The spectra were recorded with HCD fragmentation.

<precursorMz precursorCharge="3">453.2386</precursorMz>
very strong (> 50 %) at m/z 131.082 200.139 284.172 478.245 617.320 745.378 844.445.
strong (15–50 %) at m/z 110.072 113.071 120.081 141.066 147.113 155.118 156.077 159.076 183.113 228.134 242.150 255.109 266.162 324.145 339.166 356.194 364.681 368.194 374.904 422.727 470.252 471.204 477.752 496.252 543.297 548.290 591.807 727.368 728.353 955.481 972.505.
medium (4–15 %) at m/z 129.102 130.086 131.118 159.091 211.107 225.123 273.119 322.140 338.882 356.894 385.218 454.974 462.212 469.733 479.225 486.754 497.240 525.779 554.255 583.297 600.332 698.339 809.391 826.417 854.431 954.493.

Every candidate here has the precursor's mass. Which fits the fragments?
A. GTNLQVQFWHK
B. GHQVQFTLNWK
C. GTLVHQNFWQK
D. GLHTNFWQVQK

Chosen: A (GTNLQVQFWHK). b and y ion matches: 12 for A, 1 for B, 2 for C and 2 for D.

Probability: 99%
Marked peaks: 110.072 immonium H; 120.081 immonium F; 129.102 y1-H2O; 130.086 y1-NH3; 131.082 a2; 141.066 b2-H2O; 147.113 y1; 159.076 b2; 159.091 immonium W; 200.139 internal NL-CO; 228.134 internal NL; 242.150 internal LQ; 255.109 b3-H2O; 266.162 y2-H2O; 273.119 b3; 284.172 y2; 324.145 internal WH; 356.194 internal NLQ; 364.681 y5-NH3++; 368.194 b4-H2O; 422.727 y6++; 462.212 internal QFW; 470.252 y3; 478.245 y7-NH3++; 486.754 y7++; 496.252 b5-H2O; 497.240 b5-NH3; 543.297 y8++; 591.807 y9-NH3++; 617.320 y4; 728.353 y5-NH3; 745.378 y5; 844.445 y6; 955.481 y7-NH3; 972.505 y7